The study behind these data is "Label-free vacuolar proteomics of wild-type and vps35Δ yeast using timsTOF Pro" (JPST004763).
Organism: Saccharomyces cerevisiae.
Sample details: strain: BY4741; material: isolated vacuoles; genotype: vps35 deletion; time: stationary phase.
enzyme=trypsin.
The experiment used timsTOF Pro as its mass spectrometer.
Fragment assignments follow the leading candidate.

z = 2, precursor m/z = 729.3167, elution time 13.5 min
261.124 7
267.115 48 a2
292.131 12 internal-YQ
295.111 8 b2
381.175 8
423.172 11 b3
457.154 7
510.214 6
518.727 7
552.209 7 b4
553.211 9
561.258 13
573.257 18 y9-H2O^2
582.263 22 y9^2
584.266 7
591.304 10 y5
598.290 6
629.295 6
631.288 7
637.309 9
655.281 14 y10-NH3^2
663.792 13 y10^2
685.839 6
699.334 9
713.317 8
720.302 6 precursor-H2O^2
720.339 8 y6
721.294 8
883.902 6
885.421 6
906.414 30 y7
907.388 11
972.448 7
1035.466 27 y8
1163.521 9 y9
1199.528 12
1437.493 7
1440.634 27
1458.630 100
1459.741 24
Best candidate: MYQEWEDETVK (prob. 0.99)
Elemental formula: C64H92N14O23S; Calculated mass: 1456.6180 Da; Mass error: +0.5 ppm; Share of listed intensity explained: 43%; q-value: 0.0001; Protein: Kinetochore-associated protein NSL1 (NSL1, Q12143); Organism: Saccharomyces cerevisiae; Stretches of unproven order: D7-K11